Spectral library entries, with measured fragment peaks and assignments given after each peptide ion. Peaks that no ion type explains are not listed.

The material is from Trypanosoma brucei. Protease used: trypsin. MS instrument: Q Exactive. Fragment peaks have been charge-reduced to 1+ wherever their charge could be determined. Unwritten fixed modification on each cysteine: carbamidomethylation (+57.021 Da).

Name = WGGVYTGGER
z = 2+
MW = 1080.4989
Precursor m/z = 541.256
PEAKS
[102.056,168] <immonium E>,
[129.103,793] <int(GV-CO)>,
[136.076,588] <immonium Y>,
[157.098,83] <int(GV)>,
[158.093,94] <y1-NH3>,
[159.092,889] <immonium W>,
[175.119,505] <y1>,
[244.109,104] <b2>,
[301.130,230] <b3>,
[418.204,204] <y4>,
[519.252,480] <y5>,
[682.316,831] <y6>,
[781.391,123] <y7>,
[820.395,53] <y8-H2O>,
[838.417,580] <y8>,
[895.427,1000] <y9>
$$$$
Confidence: 0.99

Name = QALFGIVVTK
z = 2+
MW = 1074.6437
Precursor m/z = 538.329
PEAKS
[101.072,115] <a1>,
[120.081,1000] <immonium F>,
[129.103,354] <y1-H2O>,
[130.087,176] <y1-NH3>,
[147.113,368] <y1>,
[172.108,120] <a2>,
[182.093,124] <b2-H2O>,
[200.103,111] <b2>,
[248.161,236] <y2>,
[270.182,106] <int(GIV)>,
[296.158,79] <b3-NH3>,
[313.187,73] <b3>,
[347.229,150] <y3>,
[446.297,136] <y4>,
[612.356,119] <b6-H2O>,
[616.403,449] <y6>,
[763.477,275] <y7>,
[876.553,213] <y8>
$$$$
Confidence: 0.99

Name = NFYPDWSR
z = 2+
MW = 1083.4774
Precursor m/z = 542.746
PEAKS
[120.081,336] <immonium F>,
[136.076,361] <immonium Y>,
[158.093,21] <y1-NH3>,
[159.092,36] <immonium W>,
[175.119,176] <y1>,
[185.092,17] <int(PD-CO)>,
[213.087,29] <int(PD)>,
[234.124,556] <a2>,
[245.093,31] <b2-NH3>,
[262.119,178] <b2>,
[262.151,30] <y2>,
[399.167,19] <int(PDW)>,
[407.172,40] <b3-H2O>,
[408.157,34] <b3-NH3>,
[425.183,147] <b3>,
[448.231,377] <y3>,
[546.232,19] <y4-NH3>,
[563.259,88] <y4>,
[643.283,32] <y5-NH3>,
[660.311,1000] <y5>,
[806.348,29] <y6-NH3>,
[823.374,417] <y6>
$$$$
Confidence: 0.99